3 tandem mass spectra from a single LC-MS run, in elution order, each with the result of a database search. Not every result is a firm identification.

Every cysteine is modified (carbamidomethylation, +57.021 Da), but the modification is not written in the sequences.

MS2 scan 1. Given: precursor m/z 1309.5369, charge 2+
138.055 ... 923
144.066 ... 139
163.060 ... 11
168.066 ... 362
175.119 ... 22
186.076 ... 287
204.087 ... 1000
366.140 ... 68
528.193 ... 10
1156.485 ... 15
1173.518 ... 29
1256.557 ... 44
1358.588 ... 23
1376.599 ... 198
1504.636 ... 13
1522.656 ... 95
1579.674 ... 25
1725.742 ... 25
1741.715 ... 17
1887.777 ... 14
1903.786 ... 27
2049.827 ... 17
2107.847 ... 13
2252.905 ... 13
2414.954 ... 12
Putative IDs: no confident match
Precursor neutral mass: 2617.059 Da

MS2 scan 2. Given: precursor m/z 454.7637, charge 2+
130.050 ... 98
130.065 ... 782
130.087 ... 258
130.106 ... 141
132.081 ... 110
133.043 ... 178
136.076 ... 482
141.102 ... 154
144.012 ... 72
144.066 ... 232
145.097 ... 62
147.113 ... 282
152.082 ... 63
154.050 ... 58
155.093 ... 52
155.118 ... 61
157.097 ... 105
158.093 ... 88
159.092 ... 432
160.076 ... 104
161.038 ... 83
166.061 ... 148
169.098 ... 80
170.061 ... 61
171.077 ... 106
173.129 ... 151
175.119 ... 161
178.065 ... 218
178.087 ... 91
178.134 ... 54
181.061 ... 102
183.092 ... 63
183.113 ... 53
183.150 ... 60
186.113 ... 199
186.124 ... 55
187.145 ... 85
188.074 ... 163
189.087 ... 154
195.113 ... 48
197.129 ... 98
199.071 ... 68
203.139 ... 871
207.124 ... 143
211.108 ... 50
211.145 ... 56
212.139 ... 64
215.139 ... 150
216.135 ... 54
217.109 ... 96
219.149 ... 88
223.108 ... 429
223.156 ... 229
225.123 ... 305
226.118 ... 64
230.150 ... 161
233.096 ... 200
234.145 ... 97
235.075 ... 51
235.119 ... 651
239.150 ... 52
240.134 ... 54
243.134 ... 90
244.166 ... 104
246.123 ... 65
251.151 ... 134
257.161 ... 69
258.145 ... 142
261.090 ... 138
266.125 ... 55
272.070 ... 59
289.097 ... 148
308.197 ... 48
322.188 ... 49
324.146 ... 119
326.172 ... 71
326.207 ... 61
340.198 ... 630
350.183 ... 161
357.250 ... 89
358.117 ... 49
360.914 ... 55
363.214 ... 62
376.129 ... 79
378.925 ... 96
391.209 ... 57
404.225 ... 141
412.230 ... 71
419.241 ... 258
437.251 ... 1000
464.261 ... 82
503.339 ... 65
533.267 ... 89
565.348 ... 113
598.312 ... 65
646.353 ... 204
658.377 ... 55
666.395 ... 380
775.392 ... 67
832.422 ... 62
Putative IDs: {"ELTKVYR": 0.50}
Precursor neutral mass: 907.513 Da
Peak identities: y_1 at 175.119, y_3 at 437.251, y_4 at 565.348, y_5 at 666.395, b_2 at 243.134, y_1-NH3 at 158.093, y_3-H2O at 419.241, b_2-H2O at 225.123, b_3-H2O at 326.172, a_2 at 215.139, immonium Y at 136.076
Likely also present: MELETAGR (2+), giving b_2 at 261.090, y_4 at 404.225, y_5 at 533.267, y_6 at 646.353, y_7 at 775.392

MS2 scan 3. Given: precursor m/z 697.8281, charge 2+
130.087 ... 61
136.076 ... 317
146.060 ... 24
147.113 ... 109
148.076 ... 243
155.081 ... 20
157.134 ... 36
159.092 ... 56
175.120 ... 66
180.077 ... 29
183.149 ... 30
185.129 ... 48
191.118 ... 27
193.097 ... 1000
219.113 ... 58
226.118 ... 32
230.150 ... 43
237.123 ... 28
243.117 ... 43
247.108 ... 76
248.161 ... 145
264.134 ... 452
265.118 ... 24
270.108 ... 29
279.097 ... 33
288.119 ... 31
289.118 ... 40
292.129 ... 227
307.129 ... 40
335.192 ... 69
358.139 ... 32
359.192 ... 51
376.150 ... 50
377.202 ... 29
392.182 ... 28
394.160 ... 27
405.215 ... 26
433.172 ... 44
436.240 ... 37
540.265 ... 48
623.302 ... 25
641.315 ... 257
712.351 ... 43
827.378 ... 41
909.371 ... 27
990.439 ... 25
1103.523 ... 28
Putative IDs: no reliable match
Precursor neutral mass: 1393.642 Da

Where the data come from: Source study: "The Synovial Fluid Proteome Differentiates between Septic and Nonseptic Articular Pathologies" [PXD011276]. Organism(s): Equus caballus. Synovial fluid treated with hyaluronidase, low-abundance proteins enriched with ProteoMiner beads, on-bead trypsin digestion with RapiGest; nano-LC C18 2 h gradient, Q Exactive HF positive DDA top12 HCD; Progenesis QI label-free quantification. Recorded for this sample: material: synovial fluid; health: healthy; collection: post mortem, abattoir; extract: ProteoMiner low-abundance protein enrichment, on-bead tryptic digest. Digestion protease: trypsin.